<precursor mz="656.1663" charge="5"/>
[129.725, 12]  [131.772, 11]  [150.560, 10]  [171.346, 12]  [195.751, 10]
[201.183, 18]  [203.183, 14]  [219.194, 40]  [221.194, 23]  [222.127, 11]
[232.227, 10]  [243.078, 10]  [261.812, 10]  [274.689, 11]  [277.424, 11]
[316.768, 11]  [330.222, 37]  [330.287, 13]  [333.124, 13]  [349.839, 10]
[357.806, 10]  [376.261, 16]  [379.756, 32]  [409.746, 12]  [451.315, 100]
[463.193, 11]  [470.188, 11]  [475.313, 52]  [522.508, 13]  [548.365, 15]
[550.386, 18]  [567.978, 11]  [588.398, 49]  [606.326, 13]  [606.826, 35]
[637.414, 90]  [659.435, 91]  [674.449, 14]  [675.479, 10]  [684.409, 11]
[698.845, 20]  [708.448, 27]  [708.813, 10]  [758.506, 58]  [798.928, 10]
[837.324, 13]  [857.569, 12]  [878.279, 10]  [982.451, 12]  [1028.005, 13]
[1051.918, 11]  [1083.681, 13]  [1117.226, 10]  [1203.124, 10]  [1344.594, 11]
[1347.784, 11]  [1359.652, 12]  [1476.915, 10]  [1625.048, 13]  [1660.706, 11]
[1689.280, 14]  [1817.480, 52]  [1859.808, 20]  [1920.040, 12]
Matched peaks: no assignments
Candidate: unassigned
Observed mass: 3275.795 Da

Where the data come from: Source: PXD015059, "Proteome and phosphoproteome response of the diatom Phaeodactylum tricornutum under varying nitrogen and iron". The origin of the sample is Phaeodactylum tricornutum. Sample conditions: material: cells; fraction: fraction 3. Instrument for these spectra: LTQ Orbitrap Velos.